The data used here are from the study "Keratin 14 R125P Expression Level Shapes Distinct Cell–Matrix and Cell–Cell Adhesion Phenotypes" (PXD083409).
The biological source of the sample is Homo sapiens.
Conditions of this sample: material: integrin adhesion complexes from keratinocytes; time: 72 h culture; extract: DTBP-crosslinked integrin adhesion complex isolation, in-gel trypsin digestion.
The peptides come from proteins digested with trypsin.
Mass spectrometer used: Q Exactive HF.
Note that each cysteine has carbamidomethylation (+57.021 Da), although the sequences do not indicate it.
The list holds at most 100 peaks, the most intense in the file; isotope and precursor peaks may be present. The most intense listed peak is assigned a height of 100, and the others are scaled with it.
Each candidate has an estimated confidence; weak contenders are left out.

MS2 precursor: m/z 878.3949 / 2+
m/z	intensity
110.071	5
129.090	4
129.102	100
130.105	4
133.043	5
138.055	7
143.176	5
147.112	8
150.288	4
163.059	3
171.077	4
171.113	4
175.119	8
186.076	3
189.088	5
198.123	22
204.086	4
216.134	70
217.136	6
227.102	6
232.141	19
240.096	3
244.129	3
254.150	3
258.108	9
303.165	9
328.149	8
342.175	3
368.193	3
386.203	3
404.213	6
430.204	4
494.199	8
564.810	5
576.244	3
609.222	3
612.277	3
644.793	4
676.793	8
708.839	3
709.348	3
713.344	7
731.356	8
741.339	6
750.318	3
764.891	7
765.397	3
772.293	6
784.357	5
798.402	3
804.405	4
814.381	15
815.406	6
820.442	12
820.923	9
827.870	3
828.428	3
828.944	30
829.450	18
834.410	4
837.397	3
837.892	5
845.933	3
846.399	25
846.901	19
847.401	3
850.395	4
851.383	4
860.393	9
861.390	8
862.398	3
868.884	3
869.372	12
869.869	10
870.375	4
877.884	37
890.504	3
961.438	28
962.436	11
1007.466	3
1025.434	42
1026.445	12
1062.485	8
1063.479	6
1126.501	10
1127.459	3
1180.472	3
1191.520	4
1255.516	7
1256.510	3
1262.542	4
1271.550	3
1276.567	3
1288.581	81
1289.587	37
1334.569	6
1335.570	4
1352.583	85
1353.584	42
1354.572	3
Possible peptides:
1. TSSKPETPGVYDM(ox)DGR [secure]
Modified residues: oxidation on M13
Elemental formula: C72H114N20O29S
Theoretical neutral mass: 1754.7781 Da
Cleavages seen: 10 of 15
From protein: Laminin subunit alpha-3 (LAMA3, Q16787)
Residues: 2508-2523
Protein's organism: Homo sapiens
Termini: one end was not made by the enzyme
Residues the ladder does not order: S3-K4, E6-T7, P8-V10, M13-D14
Assignments:
175.12  y1
232.14  y2
494.20  y4
609.22  y5
772.29  y6
1025.43  y9
1255.52  y11
1352.58  y12
676.79  y12++
784.36  y14++
827.87  y15++
189.09  b2
404.21  b4
731.36  b7
430.20  y4-CH4SO
961.44  y9-CH4SO
1062.49  y10-CH4SO
1191.52  y11-CH4SO
1288.58  y12-CH4SO
1334.57  y12-H2O
644.79  y12-CH4SO++
171.08  b2-H2O
258.11  b3-H2O
386.20  b4-H2O
713.34  b7-H2O
846.40  p-CH4SO++
254.15  internal PGV
303.17  internal SSK
328.15  internal PET
846.90  p-CH4SO++ isotope
847.40  p-CH4SO++ 2nd isotope
962.44  y9-CH4SO isotope
1026.45  y9 isotope
1256.51  y11 isotope
1289.59  y12-CH4SO isotope
1335.57  y12-H2O isotope
1353.58  y12 isotope